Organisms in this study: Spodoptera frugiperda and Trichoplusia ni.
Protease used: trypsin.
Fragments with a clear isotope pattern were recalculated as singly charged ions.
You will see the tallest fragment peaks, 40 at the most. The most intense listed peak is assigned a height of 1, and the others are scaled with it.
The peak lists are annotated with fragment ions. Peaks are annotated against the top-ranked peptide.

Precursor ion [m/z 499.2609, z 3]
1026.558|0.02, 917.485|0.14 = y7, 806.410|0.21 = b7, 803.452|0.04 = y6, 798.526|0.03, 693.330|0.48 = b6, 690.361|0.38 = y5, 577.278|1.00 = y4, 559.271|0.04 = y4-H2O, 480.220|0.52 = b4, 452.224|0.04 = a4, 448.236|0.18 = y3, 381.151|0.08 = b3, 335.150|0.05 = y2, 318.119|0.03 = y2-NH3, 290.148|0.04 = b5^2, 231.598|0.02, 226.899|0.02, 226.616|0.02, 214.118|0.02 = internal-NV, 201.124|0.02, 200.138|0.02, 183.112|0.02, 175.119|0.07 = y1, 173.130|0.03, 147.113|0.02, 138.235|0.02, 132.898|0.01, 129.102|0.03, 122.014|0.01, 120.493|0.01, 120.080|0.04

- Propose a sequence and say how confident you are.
  HENVVNLIEIC(+57.02)R, probability 99%

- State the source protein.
  SFRICE_033655 (SFRICE_033655, A0A2H1WQ93, Spodoptera frugiperda), residues 102 to 113 (other genes whose proteins hold it: 2).

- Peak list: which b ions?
  b3, b4, b5, b6 and b7.

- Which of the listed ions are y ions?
  y1, y2, y3, y4, y5, y6 and y7.

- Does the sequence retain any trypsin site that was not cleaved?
  No.